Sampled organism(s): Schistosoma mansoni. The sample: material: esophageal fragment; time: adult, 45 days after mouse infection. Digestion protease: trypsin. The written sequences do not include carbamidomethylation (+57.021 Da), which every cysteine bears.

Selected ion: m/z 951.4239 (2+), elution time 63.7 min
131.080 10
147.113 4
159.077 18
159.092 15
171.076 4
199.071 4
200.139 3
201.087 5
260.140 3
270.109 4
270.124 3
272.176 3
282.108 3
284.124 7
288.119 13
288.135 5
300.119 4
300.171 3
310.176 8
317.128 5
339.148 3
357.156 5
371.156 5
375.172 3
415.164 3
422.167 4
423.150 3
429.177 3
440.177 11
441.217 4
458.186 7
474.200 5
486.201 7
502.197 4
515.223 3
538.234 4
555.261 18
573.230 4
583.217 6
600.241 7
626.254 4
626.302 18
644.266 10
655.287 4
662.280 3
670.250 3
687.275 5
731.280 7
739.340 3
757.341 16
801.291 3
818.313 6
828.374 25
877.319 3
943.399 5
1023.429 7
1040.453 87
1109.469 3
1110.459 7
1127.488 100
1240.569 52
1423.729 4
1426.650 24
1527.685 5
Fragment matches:
147.113 y1
310.176 y2
441.217 y3
555.261 y4
626.302 y5
757.341 y6
828.374 y7
943.399 y8
1040.453 y9
1127.488 y10
1240.569 y11
1426.650 y12
1527.685 y13
159.077 b2
288.119 b3
662.280 b6
538.234 y4-NH3
1023.429 y9-NH3
1109.469 y10-H2O
1110.459 y10-NH3
270.109 b3-H2O
458.186 b5-H2O
644.266 b6-H2O
131.080 a2
201.087 internal AE
260.140 internal TW-CO
270.124 internal TW-H2O
272.176 internal WL-CO
282.108 internal SPD-H2O
284.124 internal PDA
288.135 internal TW
300.119 internal SPD
300.171 internal WL
317.128 internal MAN
371.156 internal SPDA
415.164 internal PDAM
486.201 internal PDAMA
600.241 internal PDAMAN
159.092 Imm-W
Peptide matches:
1. SAESTWLSPDAMANMYK - 99%
PTMs: none
Molecular formula: C82H124N20O28S2
Calculated mass: 1900.8335 Da
Share of listed intensity explained: 83%
Cleavages seen: 15 of 16
Termini: one end was not made by the enzyme
Order taken from the database: S1-A2